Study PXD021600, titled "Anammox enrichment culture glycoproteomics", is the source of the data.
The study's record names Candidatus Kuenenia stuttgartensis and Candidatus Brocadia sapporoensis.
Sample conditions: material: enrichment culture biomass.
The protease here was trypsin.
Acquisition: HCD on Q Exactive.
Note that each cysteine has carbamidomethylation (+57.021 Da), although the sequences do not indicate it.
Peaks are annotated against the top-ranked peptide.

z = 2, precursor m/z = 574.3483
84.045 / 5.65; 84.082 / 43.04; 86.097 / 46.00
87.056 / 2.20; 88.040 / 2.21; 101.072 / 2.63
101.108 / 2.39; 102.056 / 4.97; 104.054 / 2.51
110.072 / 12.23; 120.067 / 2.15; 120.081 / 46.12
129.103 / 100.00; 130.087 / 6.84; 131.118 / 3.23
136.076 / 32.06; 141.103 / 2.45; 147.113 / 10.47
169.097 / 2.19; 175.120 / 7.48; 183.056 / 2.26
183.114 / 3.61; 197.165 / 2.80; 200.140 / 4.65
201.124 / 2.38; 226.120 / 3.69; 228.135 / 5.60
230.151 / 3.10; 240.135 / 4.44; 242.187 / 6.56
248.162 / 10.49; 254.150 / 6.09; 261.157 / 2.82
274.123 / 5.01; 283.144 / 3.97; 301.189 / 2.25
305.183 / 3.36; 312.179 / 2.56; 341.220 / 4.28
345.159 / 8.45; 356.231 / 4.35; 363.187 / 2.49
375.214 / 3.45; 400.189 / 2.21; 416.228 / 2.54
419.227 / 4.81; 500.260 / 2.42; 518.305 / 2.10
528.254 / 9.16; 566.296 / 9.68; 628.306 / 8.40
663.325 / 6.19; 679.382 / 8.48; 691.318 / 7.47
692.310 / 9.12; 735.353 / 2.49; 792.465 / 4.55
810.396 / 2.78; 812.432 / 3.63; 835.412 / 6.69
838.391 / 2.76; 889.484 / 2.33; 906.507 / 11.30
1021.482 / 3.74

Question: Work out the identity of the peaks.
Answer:
147.11  y1
248.16  y2
305.18  y3
419.23  y4
566.30  y5
679.38  y6
792.47  y7
906.51  y8
242.19  b2
356.23  b3
129.10  y1-H2O
130.09  y1-NH3
230.15  y2-H2O
889.48  y8-NH3
341.22  NII internal
84.08  K-NH3 immonium
86.10  L/I immonium
87.06  N immonium
101.11  K immonium
120.08  F immonium

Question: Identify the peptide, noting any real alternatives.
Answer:
  LKNIIFNGTK, probability 0.99
Probable co-eluting peptide: NREQYFFDEKDTK, 3+, precursor 573.94. Ions: y3 363.19, b4 528.25, b5 691.32, y6 735.35, b6 838.39